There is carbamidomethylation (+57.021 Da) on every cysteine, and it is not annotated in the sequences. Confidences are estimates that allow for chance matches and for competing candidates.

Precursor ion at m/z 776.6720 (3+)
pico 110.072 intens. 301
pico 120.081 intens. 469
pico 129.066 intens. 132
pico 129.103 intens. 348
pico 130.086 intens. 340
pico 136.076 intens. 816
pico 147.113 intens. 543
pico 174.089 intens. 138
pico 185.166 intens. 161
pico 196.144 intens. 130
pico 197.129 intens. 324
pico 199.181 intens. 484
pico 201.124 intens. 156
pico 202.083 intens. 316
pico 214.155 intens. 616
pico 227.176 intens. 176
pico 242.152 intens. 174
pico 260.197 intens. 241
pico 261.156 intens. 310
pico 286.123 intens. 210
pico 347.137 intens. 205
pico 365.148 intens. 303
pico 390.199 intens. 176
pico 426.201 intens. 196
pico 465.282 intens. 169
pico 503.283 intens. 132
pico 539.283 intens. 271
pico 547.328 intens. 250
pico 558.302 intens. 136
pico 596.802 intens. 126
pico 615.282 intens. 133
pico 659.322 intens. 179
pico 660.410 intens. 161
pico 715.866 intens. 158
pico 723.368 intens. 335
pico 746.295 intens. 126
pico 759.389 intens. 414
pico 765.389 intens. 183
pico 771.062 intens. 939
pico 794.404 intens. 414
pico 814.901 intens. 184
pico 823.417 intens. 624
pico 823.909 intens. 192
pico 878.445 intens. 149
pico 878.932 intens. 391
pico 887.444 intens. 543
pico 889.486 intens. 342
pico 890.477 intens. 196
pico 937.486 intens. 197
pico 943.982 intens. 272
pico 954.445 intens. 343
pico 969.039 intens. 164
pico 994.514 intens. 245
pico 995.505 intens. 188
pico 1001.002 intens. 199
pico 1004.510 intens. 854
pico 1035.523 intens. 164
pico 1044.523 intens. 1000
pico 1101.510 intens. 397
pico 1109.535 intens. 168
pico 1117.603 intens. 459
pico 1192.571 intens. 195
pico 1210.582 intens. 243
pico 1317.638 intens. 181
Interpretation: NSYPGMITDTM(ox)FCAGYLEGGK, probability 0.55; else NSYPGM(ox)ITDTMFCAGYLEGGK, probability 0.45
Positional isomers that this scan does not fully resolve.
Fragment matches for the leading candidate: y1 at 147.113, y3 at 261.156, y4 at 390.199, y5 at 503.283, y7 at 723.368, y8 at 794.404, y9 at 954.445, y10 at 1101.510, b2 at 202.083, b3 at 365.148, y1-H2O at 129.103, y1-NH3 at 130.086, b3-H2O at 347.137, a2 at 174.089, internal PGM at 286.123, internal PGMITD at 615.282, F immonium at 120.081, Y immonium at 136.076

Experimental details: The sample was obtained from Danio rerio. Experimental condition: material: gastrointestinal tract. Enzymatic digestion was performed using trypsin. For these measurements the instrument was Q Exactive HF and fragmentation was done by HCD.